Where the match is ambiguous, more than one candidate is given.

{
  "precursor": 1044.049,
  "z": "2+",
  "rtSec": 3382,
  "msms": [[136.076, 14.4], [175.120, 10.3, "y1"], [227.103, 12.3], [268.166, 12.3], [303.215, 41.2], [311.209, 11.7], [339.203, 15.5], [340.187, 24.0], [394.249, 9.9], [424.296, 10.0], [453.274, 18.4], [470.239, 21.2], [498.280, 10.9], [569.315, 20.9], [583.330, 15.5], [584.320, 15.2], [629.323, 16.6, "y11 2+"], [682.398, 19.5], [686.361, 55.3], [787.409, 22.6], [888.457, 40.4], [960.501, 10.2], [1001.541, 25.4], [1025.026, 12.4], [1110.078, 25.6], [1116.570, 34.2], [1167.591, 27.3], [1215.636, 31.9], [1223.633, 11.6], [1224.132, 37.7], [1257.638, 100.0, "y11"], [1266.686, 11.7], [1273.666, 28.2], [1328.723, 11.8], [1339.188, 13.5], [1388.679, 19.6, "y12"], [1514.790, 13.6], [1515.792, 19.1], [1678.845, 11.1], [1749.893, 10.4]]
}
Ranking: {"FVPELLMPPLMEIEAAMR": "60%"}
Likely co-fragmented peptide: IAGPLMVIDGIEGIAYGEIVDITTPNGDKR, 3+, precursor 1043.22. Ions: y2 303.215, b4 339.203, b6 583.330, b7 682.398, y6 686.361, y7 787.409, y8 888.457, y9 1001.541, y10 1116.570, y11 1215.636, y12 1328.723, y14 1514.790

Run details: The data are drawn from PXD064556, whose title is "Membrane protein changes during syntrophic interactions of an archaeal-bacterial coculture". Organisms in this study: Nitratidesulfovibrio vulgaris str. Hildenborough and Methanococcus maripaludis S2. Sample details: material: whole cells; medium: CCMA medium, anaerobic, 37 °C; time: stationary phase. Protease used: trypsin. Instrument = Orbitrap Exploris 480; fragmentation = HCD.